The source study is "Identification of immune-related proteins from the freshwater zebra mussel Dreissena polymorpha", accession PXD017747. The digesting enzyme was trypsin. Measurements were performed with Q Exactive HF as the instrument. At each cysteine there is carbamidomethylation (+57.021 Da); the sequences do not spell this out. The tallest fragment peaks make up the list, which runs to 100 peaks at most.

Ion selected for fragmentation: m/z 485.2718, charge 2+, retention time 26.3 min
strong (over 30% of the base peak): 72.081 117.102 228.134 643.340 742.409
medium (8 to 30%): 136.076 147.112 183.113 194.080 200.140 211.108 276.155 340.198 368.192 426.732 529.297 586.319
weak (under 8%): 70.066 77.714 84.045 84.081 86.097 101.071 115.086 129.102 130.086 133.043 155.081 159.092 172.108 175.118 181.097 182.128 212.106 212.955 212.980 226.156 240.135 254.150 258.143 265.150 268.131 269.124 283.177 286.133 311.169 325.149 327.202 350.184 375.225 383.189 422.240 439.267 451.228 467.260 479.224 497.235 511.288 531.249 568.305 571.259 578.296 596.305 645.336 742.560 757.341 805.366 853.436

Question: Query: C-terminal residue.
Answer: That is lysine (K).

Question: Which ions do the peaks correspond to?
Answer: 70.07 = imm. P | 72.08 = imm. V | 84.05 = imm. E-H2O | 84.08 = imm. K-NH3 | 101.07 = imm. Q | 129.10 = y1-H2O | 130.09 = y1-NH3 | 147.11 = y1 | 155.08 = internal GP | 200.14 = a2 | 211.11 = b2-NH3 | 228.13 = b2 | 254.15 = internal PGV | 258.14 = y2-H2O | 265.15 = y5++ | 269.12 = internal GGPG | 276.16 = y2 | 311.17 = internal VGGP | 327.20 = b3 | 375.23 = y3 | 383.19 = internal PGVE | 426.73 = y9-H2O++ | 511.29 = y5-H2O | 529.30 = y5 | 568.31 = y6-H2O | 578.30 = b7-NH3 | 586.32 = y6 | 643.34 = y7 | 742.41 = y8 | 853.44 = y9-NH3

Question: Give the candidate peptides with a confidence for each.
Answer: VQVGGPGVEK [0.99]

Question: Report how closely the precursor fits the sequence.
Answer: The m/z calculates to 485.2718, so the error is 0.0 ppm.

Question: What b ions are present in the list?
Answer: b2 and b3.

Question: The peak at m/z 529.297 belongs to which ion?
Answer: The ion at m/z 529.297 is y5, corresponding to the last 5 residues (PGVEK), charge 1+.

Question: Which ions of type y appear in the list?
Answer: y1, y2, y3, y5, y6, y7 and y8.